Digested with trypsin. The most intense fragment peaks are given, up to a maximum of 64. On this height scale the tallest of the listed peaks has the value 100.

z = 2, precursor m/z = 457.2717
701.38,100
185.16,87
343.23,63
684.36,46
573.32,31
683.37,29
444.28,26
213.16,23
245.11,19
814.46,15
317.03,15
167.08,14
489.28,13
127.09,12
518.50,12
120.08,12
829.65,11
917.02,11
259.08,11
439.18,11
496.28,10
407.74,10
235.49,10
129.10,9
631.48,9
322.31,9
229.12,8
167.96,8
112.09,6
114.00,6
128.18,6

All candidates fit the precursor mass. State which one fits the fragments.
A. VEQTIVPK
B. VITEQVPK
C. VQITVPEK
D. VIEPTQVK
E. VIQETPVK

Selected: E, VIQETPVK. Number of matched b and y ions: 4 for A, 5 for B, 3 for C, 4 for D and 7 for E.

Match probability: 99%
Explained peaks: [(343.23, "y3"), (444.28, "y4"), (573.32, "y5"), (701.38, "y6"), (814.46, "y7"), (407.74, "y7++"), (213.16, "b2"), (129.10, "y1-H2O"), (683.37, "y6-H2O"), (684.36, "y6-NH3"), (185.16, "a2")]